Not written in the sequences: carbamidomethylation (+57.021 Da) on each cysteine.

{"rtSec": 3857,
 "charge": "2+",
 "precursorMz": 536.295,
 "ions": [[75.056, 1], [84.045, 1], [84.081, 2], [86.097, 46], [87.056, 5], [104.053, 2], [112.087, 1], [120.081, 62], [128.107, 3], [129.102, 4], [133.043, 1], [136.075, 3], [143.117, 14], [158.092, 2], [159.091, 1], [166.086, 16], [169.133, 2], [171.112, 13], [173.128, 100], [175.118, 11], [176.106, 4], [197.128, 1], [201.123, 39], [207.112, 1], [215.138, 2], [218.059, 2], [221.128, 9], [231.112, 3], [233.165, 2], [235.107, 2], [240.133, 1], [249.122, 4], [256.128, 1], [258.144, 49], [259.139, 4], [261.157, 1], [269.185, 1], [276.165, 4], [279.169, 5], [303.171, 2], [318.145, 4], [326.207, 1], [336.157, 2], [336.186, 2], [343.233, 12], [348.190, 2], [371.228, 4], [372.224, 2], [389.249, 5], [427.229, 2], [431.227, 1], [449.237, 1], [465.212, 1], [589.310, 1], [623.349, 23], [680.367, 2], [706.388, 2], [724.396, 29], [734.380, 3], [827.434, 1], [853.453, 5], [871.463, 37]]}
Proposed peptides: {"SLFTSFLTR": "99%"}
Modified residues: none
Theoretical neutral mass: 1070.5760 Da
Bonds covered: 6 of 8
Species: Phaeodactylum tricornutum
Precursor neutral mass: 1070.575 Da
Stretches of unproven order: S1-L2, S5-F6
Fragment ions:
86.097: immonium L/I
112.087: immonium R-NH3
120.081: immonium F
158.092: y1-NH3+
173.128: a2+
175.118: y1+
197.128: LT-H2O internal
201.123: b2+
207.112: SF-CO internal
215.138: LT internal
221.128: FT-CO internal
231.112: FT-H2O internal
233.165: LF-CO internal
235.107: SF internal
249.122: FT internal
259.139: y2-NH3+
261.157: LF internal
276.165: y2+
303.171: y5-H2O++
318.145: FTS-H2O internal
336.157: FTS internal
348.190: b3+
372.224: y3-NH3+
389.249: y3+
427.229: y7-H2O++
431.227: b4-H2O+
449.237: b4+
623.349: y5+
706.388: y6-H2O+
724.396: y6+
853.453: y7-H2O+
871.463: y7+

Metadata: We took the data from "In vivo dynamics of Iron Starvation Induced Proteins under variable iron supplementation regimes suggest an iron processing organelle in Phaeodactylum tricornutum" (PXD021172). Source organism: Phaeodactylum tricornutum. Sample conditions: material: cells. Proteins were cut into peptides with trypsin. The instrument in this experiment was Q Exactive Plus.